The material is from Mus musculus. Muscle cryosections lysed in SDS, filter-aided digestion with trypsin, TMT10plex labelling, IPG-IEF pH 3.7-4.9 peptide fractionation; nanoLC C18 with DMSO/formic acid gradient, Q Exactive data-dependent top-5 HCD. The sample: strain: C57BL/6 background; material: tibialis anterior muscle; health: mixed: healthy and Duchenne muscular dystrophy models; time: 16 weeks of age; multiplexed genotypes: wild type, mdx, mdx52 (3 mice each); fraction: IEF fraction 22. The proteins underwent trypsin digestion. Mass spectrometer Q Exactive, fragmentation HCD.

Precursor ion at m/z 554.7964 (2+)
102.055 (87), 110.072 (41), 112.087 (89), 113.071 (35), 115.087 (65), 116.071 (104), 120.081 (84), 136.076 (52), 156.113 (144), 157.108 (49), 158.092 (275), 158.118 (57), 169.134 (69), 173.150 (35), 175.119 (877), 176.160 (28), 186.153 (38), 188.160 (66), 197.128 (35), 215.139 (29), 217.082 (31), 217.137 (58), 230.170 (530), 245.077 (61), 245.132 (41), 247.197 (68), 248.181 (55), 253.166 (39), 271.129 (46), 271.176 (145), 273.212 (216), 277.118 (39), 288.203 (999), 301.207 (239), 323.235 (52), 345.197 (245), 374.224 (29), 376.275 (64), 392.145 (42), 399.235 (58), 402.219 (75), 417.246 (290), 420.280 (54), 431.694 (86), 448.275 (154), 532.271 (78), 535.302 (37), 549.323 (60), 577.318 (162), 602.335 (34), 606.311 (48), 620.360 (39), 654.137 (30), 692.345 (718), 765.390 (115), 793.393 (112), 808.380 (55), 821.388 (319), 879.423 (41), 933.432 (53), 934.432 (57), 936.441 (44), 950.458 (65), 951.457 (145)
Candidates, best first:
* (tmt)-AFEDELR | 0.99
Mods: a TMT 6/10/11-plex tag on the N-terminus | Formula: C46[13C]4H78N11[15N]O16 | Theoretical neutral mass: 1107.5763 Da | Mass error: +1.7 ppm | Matched intensity: 71% | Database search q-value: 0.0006 | Protein match: Spectrin beta chain, erythrocytic (Sptb, P15508) | Position in protein: 673-679
Labelled peaks: 102.055 -> E immonium, 112.087 -> R-NH3 immonium, 120.081 -> F immonium, 157.108 -> y(1)-H2O+, 158.092 -> y(1)-NH3+, 175.119 -> y(1)+, 217.082 -> int(ED-CO), 230.170 -> whole tag, 245.077 -> int(ED), 271.176 -> y(2)-NH3+, 273.212 -> a(1)+, 277.118 -> int(FE), 288.203 -> y(2)+, 301.207 -> b(1)+, 392.145 -> int(FED), 399.235 -> y(3)-H2O+, 417.246 -> y(3)+, 420.280 -> a(2)+, 448.275 -> b(2)+, 532.271 -> y(4)+, 549.323 -> a(3)+, 577.318 -> b(3)+, 692.345 -> b(4)+, 793.393 -> a(5)+, 808.380 -> y(6)+, 821.388 -> b(5)+